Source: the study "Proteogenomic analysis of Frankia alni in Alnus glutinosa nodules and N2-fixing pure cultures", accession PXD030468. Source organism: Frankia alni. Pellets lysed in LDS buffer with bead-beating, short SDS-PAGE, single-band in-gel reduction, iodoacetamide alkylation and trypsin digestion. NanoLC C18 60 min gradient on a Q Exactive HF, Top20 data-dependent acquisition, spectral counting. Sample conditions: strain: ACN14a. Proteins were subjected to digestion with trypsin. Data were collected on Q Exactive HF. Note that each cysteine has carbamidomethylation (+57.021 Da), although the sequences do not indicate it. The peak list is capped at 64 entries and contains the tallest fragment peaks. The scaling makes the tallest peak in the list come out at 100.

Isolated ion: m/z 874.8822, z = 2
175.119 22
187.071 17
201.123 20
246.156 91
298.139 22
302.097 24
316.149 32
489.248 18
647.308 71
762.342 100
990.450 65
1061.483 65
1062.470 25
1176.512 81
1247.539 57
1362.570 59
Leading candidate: LSDADADADIDASGADAR (0.99)
Modified residues: none; Molecular formula: C68H109N21O33; Theoretical neutral mass: 1747.7497 Da; Share of listed intensity explained: 97%; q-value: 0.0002; Protein match: GTPase Obg (obg, Q0RPF6); Measured neutral mass: 1747.750 Da; Order not shown by the fragments: L1-S2, D9-I10, A12-S13, G14-D16
Ions assigned:
* 175.119 = y1
* 246.156 = y2
* 489.248 = y5
* 647.308 = y7
* 762.342 = y8
* 990.450 = y10
* 1061.483 = y11
* 1176.512 = y12
* 1247.539 = y13
* 1362.570 = y14
* 201.123 = b2
* 316.149 = b3
* 298.139 = b3-H2O
* 187.071 = int DA
* 302.097 = int DAD